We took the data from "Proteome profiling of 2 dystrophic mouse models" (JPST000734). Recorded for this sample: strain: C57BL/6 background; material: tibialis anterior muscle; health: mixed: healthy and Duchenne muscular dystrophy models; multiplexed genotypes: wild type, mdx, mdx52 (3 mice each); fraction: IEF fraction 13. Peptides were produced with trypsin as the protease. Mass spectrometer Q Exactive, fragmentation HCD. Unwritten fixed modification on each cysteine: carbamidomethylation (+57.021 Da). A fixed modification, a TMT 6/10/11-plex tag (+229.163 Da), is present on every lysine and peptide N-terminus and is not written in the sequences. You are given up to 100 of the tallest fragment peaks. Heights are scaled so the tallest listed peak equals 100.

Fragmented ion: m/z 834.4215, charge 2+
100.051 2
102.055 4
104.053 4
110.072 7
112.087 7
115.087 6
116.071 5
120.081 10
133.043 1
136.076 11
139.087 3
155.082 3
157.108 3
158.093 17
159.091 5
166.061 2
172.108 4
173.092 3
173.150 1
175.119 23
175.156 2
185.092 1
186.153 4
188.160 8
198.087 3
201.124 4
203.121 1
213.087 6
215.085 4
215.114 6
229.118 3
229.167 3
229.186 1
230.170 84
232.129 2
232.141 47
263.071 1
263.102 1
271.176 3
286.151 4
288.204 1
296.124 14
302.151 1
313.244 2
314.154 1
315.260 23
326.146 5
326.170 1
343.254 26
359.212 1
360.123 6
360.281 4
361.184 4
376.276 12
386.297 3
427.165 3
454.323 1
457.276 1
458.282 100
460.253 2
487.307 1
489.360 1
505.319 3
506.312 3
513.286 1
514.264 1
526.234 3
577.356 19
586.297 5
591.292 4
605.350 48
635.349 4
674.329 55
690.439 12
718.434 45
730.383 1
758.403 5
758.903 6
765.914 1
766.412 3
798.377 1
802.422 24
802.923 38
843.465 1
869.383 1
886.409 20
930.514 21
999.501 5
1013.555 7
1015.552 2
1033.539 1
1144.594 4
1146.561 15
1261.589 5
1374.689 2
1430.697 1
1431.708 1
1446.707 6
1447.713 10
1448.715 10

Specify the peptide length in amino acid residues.
It has 12 residues.

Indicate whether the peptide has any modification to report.
Yes. What should be reported: oxidation on M7.

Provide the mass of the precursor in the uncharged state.
1666.828 Da, from (m/z − 1.00728) × 2.

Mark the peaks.
y1 at 175.119, y2 at 232.141, y3 at 361.184, y4 at 460.253, y5 at 591.292, b1 at 343.254, b2 at 458.282, b3 at 605.350, b4 at 718.434, b6 at 930.514, y1-H2O at 157.108, y1-NH3 at 158.093, y2-NH3 at 215.114, y6-CH4SO at 674.329, y8-CH4SO at 886.409, y10-CH4SO at 1146.561, y11-CH4SO at 1261.589, b7-CH4SO at 1013.555, b8-CH4SO at 1144.594, a1 at 315.260, a3 at 577.356, a4 at 690.439, precursor-CH4SO 2+ at 802.422, PD-CO internal at 185.092, VE-CO internal at 201.124, PD internal at 213.087, VE internal at 229.118, DM(+15.99) internal at 263.071, DF internal at 263.102, LPD internal at 326.170, PDM(+15.99) internal at 360.123, immonium E at 102.055, immonium M at 104.053, immonium R-NH3 at 112.087, immonium F at 120.081, cleaved tag at 230.170, precursor-CH4SO 2+ M+1 at 802.923

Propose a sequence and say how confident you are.
LDFLPDM(+15.99)MVEGR [high, 90%]; or LDFLPDMM(+15.99)VEGR [very low, 10%]
Localization is not certain.